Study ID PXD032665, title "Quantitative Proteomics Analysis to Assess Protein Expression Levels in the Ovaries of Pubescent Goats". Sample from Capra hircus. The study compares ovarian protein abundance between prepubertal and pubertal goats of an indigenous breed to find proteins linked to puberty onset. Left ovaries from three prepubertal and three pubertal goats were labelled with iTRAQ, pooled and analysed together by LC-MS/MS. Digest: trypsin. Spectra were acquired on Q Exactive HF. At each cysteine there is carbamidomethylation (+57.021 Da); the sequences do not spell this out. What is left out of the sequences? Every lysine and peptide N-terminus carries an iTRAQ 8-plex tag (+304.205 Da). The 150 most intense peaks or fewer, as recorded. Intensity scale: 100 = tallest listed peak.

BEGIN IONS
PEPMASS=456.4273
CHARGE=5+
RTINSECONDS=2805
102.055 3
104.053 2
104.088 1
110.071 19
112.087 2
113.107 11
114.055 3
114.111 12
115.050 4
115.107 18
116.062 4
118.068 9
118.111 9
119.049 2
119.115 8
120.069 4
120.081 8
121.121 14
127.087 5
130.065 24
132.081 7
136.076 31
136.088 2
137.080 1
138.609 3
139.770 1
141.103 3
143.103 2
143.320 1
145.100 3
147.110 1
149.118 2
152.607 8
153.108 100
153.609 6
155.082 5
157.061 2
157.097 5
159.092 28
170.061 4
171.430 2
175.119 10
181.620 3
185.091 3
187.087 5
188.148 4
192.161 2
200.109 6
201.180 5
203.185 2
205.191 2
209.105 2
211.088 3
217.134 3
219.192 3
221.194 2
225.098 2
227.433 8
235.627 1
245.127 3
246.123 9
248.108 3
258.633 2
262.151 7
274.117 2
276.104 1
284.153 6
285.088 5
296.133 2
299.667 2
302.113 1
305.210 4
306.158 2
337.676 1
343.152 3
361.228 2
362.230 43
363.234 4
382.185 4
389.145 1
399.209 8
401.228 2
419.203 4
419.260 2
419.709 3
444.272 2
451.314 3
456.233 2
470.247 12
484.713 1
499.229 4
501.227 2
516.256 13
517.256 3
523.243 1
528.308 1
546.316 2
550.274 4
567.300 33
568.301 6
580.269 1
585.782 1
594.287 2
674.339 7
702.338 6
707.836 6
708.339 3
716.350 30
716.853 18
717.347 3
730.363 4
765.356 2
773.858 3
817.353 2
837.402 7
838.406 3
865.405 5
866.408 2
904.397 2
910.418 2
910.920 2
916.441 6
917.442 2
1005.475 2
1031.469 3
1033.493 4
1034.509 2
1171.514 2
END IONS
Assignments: y1 = 175.119, y2 = 262.151, y3 = 399.209, y3++ = 200.109, y4 = 470.247, y4++ = 235.627, y5 = 567.300, y5++ = 284.153, y6 = 730.363, y7 = 916.441, y8 = 1031.469, y9++ = 594.287, y11++ = 716.350, y12++ = 773.858, y14++ = 910.418, b1 = 362.230, b3 = 546.316, y2-NH3 = 245.127, y3-NH3 = 382.185, y5-NH3 = 550.274, y11-NH3++ = 707.836, y12-NH3++ = 765.356, b3-H2O = 528.308, PS-CO internal = 157.097, PS internal = 185.091, AH internal = 209.105, HS internal = 225.098, SW-CO internal = 246.123, SW internal = 274.117, AHS internal = 296.133, WD internal = 302.113, PAH internal = 306.158, SWD internal = 389.145, PFR internal = 401.228, FRD internal = 419.203, DPFR internal = 516.256, PFRDW internal = 702.338, PFRDWY internal = 865.405, H immonium = 110.071, R-NH3 immonium = 112.087, Y immonium = 136.076, W immonium = 159.092, intact tag = 305.210, reporter = 113.107, reporter = 114.111, reporter = 115.107, reporter = 118.111, reporter = 119.115, reporter = 121.121, Y immonium M+1 = 137.080, b1 M+1 = 363.234, DPFR internal M+1 = 517.256, y5 M+1 = 568.301, y11-NH3++ M+1 = 708.339, y11++ M+1 = 716.853, PFRDWY internal M+1 = 866.408, y14++ M+1 = 910.920, y7 M+1 = 917.442
Proposed sequence: GPSWDPFRDWYPAHSR
Certainty: near certain
Mods: only the fixed ones
Mass error: -0.9 ppm
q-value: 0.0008
Measured neutral mass: 2277.100 Da
Order taken from the database: P6-F7